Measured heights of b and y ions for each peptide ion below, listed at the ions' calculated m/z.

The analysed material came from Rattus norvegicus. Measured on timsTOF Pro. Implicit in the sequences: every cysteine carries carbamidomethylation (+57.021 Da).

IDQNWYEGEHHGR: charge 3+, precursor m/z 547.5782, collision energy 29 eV
229.12	98	b2+
357.18	20	b3+
369.20	49	y3+
411.19	51	y7++
471.22	50	b4+
492.72	82	y8++
506.26	40	y4+
585.76	65	y9++
635.30	39	y5+
642.78	67	y10++
692.32	100	y6+
706.81	34	y11++
764.32	48	y12++
821.36	25	y7+
984.43	31	y8+
1170.51	35	y9+
1284.55	33	y10+

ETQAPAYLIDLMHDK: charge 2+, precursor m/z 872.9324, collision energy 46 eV
359.16	91	b3+
399.20	81	y3+
430.19	20	b4+
527.25	84	b5+
530.24	71	y4+
643.32	94	y5+
758.35	100	y6+
761.35	50	b7+
871.43	73	y7+
874.43	34	b8+
984.52	56	y8+
1147.58	14	y9+
1315.67	96	y11+

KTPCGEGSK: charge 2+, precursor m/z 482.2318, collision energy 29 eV
230.15	16	b2+
291.17	25	y3+
420.21	15	y4+
477.23	10	y5+
637.26	11	y6+
730.32	16	b7+
734.31	100	y7+
817.35	14	b8+
835.36	28	y8+

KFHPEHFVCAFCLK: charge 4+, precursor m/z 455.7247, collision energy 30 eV
260.20	62	y2+
388.70	83	b6++
413.23	14	b3+
420.23	100	y3+
511.76	62	b8++
567.30	55	y4+
638.33	16	y5+
776.38	23	b6+
798.36	55	y6+

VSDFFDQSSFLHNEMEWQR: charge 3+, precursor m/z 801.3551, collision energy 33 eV
302.13	29	b3+
449.20	55	b4+
489.26	62	y3+
596.27	67	b5+
695.32	87	y10++
738.84	94	y11++
749.34	23	y5+
782.35	54	y12++
839.36	10	b7+
846.38	98	y13++
903.90	100	y14++
977.43	49	y15++
1050.97	88	y16++
1108.48	99	y17++
1129.48	89	y8+
1151.99	71	y18++

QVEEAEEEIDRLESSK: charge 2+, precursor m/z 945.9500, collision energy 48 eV
234.14	89	y2+
321.18	65	y3+
486.22	72	b4+
557.26	72	b5+
563.30	65	y5+
686.30	57	b6+
719.40	72	y6+
815.34	100	b7+
834.43	71	y7+
944.38	26	b8+
947.52	23	y8+
1076.56	10	y9+
1205.60	25	y10+
1328.60	19	b11+
1334.64	21	y11+

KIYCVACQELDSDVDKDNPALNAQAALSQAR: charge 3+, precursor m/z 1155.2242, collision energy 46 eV
645.37	96	y6+
664.35	84	b5+
735.39	62	b6+
895.42	57	b7+
1023.48	83	b8+
1152.52	59	b9+
1156.58	80	y22++
1285.13	100	y24++
1310.72	54	y13+
1424.76	37	y14+

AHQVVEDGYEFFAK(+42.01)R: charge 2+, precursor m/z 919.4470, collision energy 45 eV
209.10	20	b2+
337.16	79	b3+
416.26	27	y3+
436.23	100	b4+
535.30	41	b5+
563.33	21	y4+
664.34	10	b6+
710.40	17	y5+
779.37	23	b7+
836.39	21	b8+
839.44	27	y6+
999.45	30	b9+
1002.50	34	y7+
1059.53	38	y8+
1128.50	8	b10+
1174.55	25	y9+
1303.60	18	y10+
1402.66	4	y11+
1422.63	18	b12+
1501.73	17	y12+
1629.79	26	y13+

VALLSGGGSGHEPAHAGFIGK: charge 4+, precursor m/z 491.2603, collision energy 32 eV
284.20	40	b3+
317.22	89	y3+
521.31	75	y5+
592.35	28	y6+
610.81	100	y12++
729.40	52	y7+
739.86	70	y16++
783.38	60	y17++
800.44	68	y8+
823.41	18	b18++
839.92	91	y18++
897.49	83	y9+

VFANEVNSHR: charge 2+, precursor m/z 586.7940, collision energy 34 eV
247.14	65	b2+
318.18	64	b3+
432.22	39	b4+
513.25	100	y4+
561.27	45	b5+
612.32	83	y5+
741.36	11	y6+
774.38	55	b7+
855.41	79	y7+
926.44	49	y8+
1073.51	27	y9+